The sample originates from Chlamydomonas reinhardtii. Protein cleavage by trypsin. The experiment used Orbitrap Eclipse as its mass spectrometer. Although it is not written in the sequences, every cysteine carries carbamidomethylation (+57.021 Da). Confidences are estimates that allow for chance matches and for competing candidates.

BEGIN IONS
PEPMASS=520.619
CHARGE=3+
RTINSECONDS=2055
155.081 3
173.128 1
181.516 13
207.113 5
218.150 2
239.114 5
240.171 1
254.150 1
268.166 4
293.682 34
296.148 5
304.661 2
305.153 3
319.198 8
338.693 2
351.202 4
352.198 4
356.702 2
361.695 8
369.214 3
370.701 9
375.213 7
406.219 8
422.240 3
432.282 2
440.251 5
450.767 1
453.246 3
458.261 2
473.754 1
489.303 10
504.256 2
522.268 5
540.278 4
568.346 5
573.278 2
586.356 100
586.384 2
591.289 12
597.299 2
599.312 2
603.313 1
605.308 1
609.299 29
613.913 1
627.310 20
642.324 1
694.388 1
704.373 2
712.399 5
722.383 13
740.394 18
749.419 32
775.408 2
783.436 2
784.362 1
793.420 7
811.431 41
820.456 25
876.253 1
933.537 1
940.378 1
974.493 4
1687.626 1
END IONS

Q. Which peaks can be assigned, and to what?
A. y(2) +AK (218.150), y(3) +T (319.198), y(4) +L (432.282), y(5) +G (489.303), y(6) +P (586.356), y(6)^2 (293.682), y(7) +Y (749.419), y(7)^2 (375.213), y(8) +A (820.456), y(9) +L (933.537), b(2) +HT (239.114), b(3) +I (352.198), b(4) +T (453.246), b(5) +S (540.278), b(6) +S (627.310), b(7) +L (740.394), b(7)^2 (370.701), b(8) +A (811.431), b(8)^2 (406.219), b(9) +Y (974.493), y(6)-H2O (568.346), b(5)-H2O (522.268), b(6)-H2O (609.299), b(6)-H2O^2 (305.153), b(7)-H2O (722.383), b(7)-H2O^2 (361.695), b(8)-H2O (793.420), a(6) (599.312), a(7) (712.399), a(8) (783.436), internal-PG (155.081), internal-PGL (268.166), internal-PGLT (369.214), internal-PGLTA (440.251)

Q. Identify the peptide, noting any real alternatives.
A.
1. HTITSSLAYPGLTAK (high)

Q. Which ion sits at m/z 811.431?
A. Peak at m/z 811.431, assigned b(8): the first 8 residues (HTITSSLA), charge 1+.

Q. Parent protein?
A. Uncharacterized protein (CHLRE_03g174800v5, A0A2K3DXC2), residues 30 to 44.

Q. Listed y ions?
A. y2, y3, y4, y5, y6, y7, y8 and y9.

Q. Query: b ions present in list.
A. b2, b3, b4, b5, b6, b7, b8 and b9.